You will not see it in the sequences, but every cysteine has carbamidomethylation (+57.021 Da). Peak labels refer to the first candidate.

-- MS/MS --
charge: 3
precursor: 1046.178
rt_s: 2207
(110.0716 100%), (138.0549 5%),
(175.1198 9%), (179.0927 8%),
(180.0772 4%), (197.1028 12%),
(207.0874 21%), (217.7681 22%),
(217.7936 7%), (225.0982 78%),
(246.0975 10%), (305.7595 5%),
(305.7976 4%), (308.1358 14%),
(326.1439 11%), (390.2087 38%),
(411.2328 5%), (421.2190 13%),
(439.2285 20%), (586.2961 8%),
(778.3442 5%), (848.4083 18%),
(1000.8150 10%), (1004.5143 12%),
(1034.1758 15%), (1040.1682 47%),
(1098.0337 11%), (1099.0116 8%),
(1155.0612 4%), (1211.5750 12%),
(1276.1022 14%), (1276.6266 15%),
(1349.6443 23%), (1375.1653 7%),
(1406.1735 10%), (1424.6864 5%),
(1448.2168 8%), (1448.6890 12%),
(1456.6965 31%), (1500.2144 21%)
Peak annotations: 110.0716 is Imm-H, 225.0982 is b2, 1040.1682 is p-H2O(3+), 390.2087 is y3, 1456.6965 is y24(2+), 1349.6443 is y22(2+), 207.0874 is b2-H2O, 1500.2144 is y25(2+), 439.2285 is b4, 848.4083 is y13(2+), 308.1358 is b3-H2O, 1276.1022 is y21(2+), 421.2190 is b4-H2O, 1211.5750 is y20(2+), 1004.5143 is y8, 197.1028 is a2, 326.1439 is b3, 1098.0337 is y18(2+), 1406.1735 is y23(2+), 175.1198 is y1, 1448.2168 is y24-NH3(2+), 586.2961 is b5, 1424.6864 is y11, 778.3442 is y6, 411.2328 is a4
Best candidate: HSTIFENLANKADRDQYELLCLDNTR
Certainty: 99%
Modifications: only the fixed ones
Formula: C133H210N40O46S
Cleavages seen: 13 of 25
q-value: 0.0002
From protein: Serotransferrin (TF, P02787)
Species: Homo sapiens

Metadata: Origin (species): Homo sapiens. Recorded for this sample: material: HDL from plasma; clinical group: healthy control (potential kidney donor). The digest was prepared with trypsin. Which instrument? Q Exactive.